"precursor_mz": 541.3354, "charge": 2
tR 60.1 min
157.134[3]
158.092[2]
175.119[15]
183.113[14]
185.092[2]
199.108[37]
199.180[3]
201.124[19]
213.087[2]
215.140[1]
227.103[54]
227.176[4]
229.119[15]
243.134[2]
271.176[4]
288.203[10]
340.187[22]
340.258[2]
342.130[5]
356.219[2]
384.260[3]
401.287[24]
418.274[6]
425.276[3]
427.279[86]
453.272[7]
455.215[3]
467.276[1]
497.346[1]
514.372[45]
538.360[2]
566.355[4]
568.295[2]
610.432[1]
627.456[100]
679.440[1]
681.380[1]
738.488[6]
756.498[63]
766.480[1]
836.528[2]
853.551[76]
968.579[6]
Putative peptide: LDPELLLLR
Match confidence: 0.99
Mass error: +1.8 ppm; Intensity explained: 96%; From protein: Cell cycle and apoptosis regulator protein 2 (CCAR2, Q8N163); Residues: 648-656; Species: Homo sapiens; Residues the ladder does not order: none
Explained peaks:
175.12 y1 +R
288.20 y2 +L
401.29 y3 +L
514.37 y4 +L
627.46 y5 +L
756.50 y6 +E
853.55 y7 +P
427.28 y7^2
968.58 y8 +D
229.12 b2 +LD
455.22 b4 +PE
568.30 b5 +L
681.38 b6 +L
158.09 y1-NH3
271.18 y2-NH3
384.26 y3-NH3
497.35 y4-NH3
610.43 y5-NH3
738.49 y6-H2O
836.53 y7-NH3
418.27 y7-H2O^2
201.12 a2
185.09 int(DP-CO)
199.11 int(PE-CO)
199.18 int(LL-CO)
213.09 int(DP)
215.14 int(EL-CO)
227.10 int(PE)
227.18 int(LL)
243.13 int(EL)
340.19 int(PEL)
340.26 int(LLL)
342.13 int(DPE)
356.22 int(ELL)
453.27 int(PELL)
566.36 int(PELLL)
679.44 int(PELLLL)

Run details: The sample derives from Homo sapiens. MS2 fragmentation method: HCD.